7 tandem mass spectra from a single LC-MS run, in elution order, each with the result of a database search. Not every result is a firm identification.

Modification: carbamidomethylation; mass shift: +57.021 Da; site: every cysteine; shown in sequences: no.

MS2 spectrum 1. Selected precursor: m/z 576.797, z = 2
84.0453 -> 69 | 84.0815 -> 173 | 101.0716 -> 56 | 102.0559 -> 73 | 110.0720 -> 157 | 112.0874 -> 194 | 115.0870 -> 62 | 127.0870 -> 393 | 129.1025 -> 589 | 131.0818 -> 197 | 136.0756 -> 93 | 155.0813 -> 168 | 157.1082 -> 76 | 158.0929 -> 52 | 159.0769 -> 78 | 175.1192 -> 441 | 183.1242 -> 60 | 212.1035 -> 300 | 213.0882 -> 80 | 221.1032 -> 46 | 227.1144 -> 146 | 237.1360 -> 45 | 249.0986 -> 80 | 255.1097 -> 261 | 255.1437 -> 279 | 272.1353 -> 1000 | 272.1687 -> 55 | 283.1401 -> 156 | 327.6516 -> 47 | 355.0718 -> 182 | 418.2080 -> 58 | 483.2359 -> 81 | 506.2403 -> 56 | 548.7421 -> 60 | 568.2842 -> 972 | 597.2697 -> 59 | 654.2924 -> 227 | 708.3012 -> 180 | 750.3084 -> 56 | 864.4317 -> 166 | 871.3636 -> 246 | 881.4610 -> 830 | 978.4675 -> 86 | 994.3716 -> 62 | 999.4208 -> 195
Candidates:
1. RDPNNGPLNR (0.99)
Protein match: Molybdopterin oxidoreductase, iron-sulfur binding subunit (MXAN_6079, Q1CZF9) | Position in protein: 314-323 | Species: Myxococcus xanthus | Residues whose order the peaks leave open: R1-D2, P3-N4, P7-L8
Peak identities:
272.14: b2
568.28: parent-NH3++
881.46: y8
175.12: y1
127.09: internal GP-CO
212.10: internal PN
255.11: b2-NH3
654.29: b6
112.09: R-NH3 immonium
155.08: internal GP
864.43: b8
978.47: b9
483.24: b4
213.09: internal DP
157.11: y1-H2O
597.27: b5
158.09: y1-NH3
327.65: b6++

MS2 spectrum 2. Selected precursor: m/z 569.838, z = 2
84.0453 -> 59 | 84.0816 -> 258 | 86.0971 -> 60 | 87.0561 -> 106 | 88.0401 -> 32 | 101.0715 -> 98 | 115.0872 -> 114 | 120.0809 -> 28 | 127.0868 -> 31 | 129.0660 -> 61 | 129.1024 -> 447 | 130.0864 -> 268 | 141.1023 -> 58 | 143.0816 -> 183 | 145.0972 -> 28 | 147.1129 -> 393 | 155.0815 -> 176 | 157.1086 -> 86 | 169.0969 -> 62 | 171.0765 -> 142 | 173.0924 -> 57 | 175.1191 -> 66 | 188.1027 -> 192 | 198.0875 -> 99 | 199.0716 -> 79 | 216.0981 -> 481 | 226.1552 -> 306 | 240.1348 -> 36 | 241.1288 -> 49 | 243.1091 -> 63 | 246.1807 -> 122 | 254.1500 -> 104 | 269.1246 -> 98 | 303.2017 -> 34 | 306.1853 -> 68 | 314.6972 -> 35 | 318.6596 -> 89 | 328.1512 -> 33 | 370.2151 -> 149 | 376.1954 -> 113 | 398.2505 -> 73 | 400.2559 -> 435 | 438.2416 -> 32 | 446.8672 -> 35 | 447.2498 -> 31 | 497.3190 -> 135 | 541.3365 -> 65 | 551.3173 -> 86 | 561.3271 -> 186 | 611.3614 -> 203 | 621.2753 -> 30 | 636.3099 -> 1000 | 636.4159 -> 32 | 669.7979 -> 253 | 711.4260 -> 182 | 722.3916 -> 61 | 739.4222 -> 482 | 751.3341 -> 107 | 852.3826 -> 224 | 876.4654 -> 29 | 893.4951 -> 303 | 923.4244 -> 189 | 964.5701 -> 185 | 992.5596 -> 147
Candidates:
1. RQIVNQPGVK (0.99)
Protein match: Uncharacterized protein (MXAN_2674, Q1D8Y2) | Position in protein: 77-86 | Species: Myxococcus xanthus | Residues whose order the peaks leave open: R1-I3
Peak identities:
739.42: b6
129.10: y1-H2O
400.26: y4
147.11: y1
893.50: b8
130.09: y1-NH3
84.08: K-NH3 immonium
611.36: b5
561.33: parent-NH3++
964.57: a9
711.43: a6
370.22: b6++
992.56: b9
497.32: b4
246.18: y2
87.06: N immonium
254.15: internal PGV
101.07: Q immonium
398.25: b3
306.19: b5++
722.39: b6-NH3
86.10: L/I immonium
84.05: Q-NH3 immonium
303.20: y3
438.24: b8-H2O++
447.25: b8++
876.47: b8-NH3

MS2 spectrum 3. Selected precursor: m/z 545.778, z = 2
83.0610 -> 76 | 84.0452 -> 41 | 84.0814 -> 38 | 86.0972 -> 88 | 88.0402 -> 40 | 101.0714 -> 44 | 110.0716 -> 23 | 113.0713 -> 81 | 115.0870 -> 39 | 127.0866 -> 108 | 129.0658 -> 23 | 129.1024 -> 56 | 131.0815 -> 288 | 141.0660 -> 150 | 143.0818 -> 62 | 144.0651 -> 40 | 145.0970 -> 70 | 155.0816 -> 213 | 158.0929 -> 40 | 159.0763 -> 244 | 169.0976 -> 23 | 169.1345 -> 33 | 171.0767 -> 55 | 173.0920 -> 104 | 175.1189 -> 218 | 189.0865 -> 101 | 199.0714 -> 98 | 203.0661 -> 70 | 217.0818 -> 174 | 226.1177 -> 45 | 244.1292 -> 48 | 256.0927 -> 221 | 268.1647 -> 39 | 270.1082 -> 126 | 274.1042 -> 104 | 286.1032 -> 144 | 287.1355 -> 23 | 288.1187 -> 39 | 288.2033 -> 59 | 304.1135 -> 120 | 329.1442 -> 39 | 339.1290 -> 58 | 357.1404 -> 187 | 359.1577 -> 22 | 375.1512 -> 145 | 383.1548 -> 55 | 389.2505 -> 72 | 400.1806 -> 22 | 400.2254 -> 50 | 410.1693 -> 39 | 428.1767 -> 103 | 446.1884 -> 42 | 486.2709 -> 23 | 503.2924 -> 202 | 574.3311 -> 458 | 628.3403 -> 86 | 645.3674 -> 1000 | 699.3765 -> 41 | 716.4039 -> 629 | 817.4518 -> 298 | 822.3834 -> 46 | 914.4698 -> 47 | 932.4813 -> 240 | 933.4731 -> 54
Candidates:
1. DTGTNVSLAGR (0.80)
Peak identities:
716.40: y7
817.45: y8
256.09: b3-H2O
175.12: y1
503.29: y5
357.14: b4-H2O
217.08: b2
375.15: b4
274.10: b3
189.09: a2
199.07: b2-H2O
86.10: L/I immonium
400.23: y8-H2O++
699.38: y7-NH3
158.09: y1-NH3
88.04: a1
486.27: y5-NH3

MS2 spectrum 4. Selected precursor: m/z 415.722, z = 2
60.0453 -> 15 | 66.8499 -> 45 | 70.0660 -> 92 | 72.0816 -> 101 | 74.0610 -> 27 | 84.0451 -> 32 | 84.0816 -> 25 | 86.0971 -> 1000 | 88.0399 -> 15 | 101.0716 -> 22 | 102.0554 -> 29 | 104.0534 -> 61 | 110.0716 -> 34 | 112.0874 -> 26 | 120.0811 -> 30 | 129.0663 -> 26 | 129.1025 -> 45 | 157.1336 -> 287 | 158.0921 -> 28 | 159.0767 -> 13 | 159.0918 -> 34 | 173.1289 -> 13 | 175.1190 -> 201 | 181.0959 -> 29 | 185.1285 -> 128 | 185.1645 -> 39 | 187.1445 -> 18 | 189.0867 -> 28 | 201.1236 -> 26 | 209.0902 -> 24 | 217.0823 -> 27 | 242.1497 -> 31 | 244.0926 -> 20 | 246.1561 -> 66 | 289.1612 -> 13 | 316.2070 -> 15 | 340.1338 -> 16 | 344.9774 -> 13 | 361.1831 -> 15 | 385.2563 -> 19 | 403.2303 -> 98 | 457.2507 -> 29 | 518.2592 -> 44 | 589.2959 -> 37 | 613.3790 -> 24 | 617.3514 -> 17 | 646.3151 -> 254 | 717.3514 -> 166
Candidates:
1. LAGADLDR (0.99)
Protein match: Lipoprotein (MXAN_3835, Q1D5Q6) | Position in protein: 22-29 | Species: Myxococcus xanthus | Residues whose order the peaks leave open: L6-D7
Peak identities:
86.10: L/I immonium
157.13: a2
646.32: y6
175.12: y1
717.35: y7
185.13: b2
403.23: y3
518.26: y4
589.30: y5
242.15: b3
158.09: y1-NH3
112.09: R-NH3 immonium
129.07: internal AG
101.07: internal AG-CO
244.09: internal GAD
88.04: D immonium

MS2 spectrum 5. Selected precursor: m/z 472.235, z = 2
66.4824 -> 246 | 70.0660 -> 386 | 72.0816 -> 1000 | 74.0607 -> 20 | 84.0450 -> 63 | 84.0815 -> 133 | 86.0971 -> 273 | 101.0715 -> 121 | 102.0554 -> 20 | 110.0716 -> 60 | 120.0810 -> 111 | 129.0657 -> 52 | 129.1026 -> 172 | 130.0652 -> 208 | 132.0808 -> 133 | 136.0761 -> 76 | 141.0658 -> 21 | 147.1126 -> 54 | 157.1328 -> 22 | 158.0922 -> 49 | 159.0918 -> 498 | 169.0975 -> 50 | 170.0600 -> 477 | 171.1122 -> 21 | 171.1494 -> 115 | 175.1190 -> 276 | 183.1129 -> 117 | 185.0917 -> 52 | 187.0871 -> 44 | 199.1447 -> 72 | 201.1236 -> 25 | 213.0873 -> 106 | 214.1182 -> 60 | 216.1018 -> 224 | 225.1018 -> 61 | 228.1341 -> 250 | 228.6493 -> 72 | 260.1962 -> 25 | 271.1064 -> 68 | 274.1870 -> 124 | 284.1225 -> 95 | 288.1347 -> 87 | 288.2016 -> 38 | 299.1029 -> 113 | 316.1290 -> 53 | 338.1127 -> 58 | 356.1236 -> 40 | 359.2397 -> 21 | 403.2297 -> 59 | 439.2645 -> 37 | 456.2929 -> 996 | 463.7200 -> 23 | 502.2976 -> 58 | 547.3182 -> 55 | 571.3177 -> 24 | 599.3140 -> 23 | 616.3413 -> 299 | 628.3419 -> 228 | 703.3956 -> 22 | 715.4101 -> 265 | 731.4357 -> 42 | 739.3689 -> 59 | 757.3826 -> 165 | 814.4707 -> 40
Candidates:
1. WEGDPALR (0.99)
Protein match: DUF2490 domain-containing protein (MXAN_0860, Q1DE02) | Position in protein: 91-98 | Species: Myxococcus xanthus | Residues whose order the peaks leave open: none
Peak identities:
456.29: y4
159.09: W immonium
70.07: P immonium
175.12: y1
86.10: L/I immonium
628.34: y6
757.38: y7
284.12: internal DPA
288.13: a2
228.65: y4++
84.05: E-H2O immonium
739.37: y7-H2O
316.13: b2
158.09: y1-NH3
288.20: y2
439.26: y4-NH3
571.32: y5
463.72: parent-NH3++
359.24: y3
102.06: E immonium
Further peaks fit a co-eluting peptide: GAVVNVEVR/2 at m/z 471.77, with b2 129.07, b3 228.13, y2 274.19, y3 403.23, y4 502.30, y5 616.34, y6 715.41

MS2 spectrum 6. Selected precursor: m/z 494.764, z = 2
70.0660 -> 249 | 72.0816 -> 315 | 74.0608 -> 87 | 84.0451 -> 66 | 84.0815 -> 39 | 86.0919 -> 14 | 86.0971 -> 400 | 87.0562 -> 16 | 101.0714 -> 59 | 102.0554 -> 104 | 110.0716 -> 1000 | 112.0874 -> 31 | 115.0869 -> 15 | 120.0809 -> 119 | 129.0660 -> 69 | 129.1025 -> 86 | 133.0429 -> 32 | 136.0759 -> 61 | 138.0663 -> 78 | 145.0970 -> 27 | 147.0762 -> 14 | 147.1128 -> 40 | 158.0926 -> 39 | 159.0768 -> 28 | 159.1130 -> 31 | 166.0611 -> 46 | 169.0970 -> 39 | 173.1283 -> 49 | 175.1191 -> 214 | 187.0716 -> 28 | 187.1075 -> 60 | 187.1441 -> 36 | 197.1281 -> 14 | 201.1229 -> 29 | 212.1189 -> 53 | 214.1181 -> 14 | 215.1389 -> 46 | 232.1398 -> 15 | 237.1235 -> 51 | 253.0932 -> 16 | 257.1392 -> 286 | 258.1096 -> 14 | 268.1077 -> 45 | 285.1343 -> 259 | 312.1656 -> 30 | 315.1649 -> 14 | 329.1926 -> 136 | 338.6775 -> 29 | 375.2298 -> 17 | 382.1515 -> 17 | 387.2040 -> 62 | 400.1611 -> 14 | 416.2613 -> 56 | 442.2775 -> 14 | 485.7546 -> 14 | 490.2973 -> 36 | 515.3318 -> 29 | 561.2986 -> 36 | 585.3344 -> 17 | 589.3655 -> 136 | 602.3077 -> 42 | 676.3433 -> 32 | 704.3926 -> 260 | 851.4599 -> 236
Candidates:
1. HFDVTLTR (0.99)
Protein match: Lipoprotein (MXAN_2215, Q1DA87) | Position in protein: 381-388 | Species: Myxococcus xanthus | Residues whose order the peaks leave open: T5-T7
Peak identities:
110.07: H immonium
86.10: L/I immonium
72.08: V immonium
257.14: a2
704.39: y6
285.13: b2
851.46: y7
175.12: y1
589.37: y5
120.08: F immonium
74.06: T immonium
173.13: internal VT-CO
215.14: internal TL
158.09: y1-NH3
187.14: internal TL-CO
490.30: y4
112.09: R-NH3 immonium
201.12: internal VT
382.15: b3-H2O
485.75: parent-H2O++
400.16: b3
197.13: internal TL-H2O

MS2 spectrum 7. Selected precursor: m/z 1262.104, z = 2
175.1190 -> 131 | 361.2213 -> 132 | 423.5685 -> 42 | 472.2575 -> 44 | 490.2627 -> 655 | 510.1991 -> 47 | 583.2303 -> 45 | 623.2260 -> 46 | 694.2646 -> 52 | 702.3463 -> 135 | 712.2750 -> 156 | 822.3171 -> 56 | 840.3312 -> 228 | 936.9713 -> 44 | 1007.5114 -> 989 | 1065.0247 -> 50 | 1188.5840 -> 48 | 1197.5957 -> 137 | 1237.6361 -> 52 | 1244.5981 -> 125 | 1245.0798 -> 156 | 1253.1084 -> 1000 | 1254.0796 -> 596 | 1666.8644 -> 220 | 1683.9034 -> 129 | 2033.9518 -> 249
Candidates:
1. EQHDMAQPVFSPAVQRPDEVSR (0.90)
Protein match: Uncharacterized protein (MXAN_6116, Q1CZC2) | Position in protein: 311-332 | Species: Myxococcus xanthus | Residues whose order the peaks leave open: Q2-H3, M5-A6, P8-R16, P17-D18, V20-S21
Peak identities:
1253.11: parent-H2O++
1007.51: y18++
490.26: y4
2033.95: b18
840.33: b7
1666.86: y15-NH3
712.28: b6
1197.60: y21++
702.35: y6
361.22: y3
175.12: y1
1683.90: y15
822.32: b7-H2O
694.26: b6-H2O
1065.02: y19++
1188.58: y21-H2O++
510.20: b4
623.23: b5-H2O
472.26: y4-H2O

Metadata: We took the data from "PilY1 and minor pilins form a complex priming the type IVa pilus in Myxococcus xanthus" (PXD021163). The biological material was derived from Myxococcus xanthus DK 1622. Sample details: strain: DK1622 derivative. Protease used: trypsin. Instrument: Q Exactive.